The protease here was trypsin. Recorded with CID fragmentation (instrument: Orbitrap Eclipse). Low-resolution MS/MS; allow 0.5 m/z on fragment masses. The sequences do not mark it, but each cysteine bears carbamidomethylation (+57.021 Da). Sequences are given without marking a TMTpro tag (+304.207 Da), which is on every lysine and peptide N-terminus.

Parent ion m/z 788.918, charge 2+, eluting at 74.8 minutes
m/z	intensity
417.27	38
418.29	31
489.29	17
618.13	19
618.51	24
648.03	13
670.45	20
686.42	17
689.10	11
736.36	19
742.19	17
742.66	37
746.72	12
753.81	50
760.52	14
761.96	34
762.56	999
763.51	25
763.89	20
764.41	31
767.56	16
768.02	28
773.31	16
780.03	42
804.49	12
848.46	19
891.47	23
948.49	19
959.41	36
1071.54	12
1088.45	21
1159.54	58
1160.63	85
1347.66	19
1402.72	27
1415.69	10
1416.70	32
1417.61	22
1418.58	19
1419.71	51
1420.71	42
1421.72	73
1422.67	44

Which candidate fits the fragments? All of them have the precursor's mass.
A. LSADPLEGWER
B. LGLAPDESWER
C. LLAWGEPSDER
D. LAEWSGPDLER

Candidate D: LAEWSGPDLER.

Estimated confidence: very high
Peak assignments: 417.27 (y3), 959.41 (y8), 1088.45 (y9), 1159.54 (y10), 418.29 (b1), 489.29 (b2), 618.51 (b3), 804.49 (b4), 891.47 (b5), 948.49 (b6), 1160.63 (b8), 1402.72 (b10), 780.03 (precursor-H2O^2)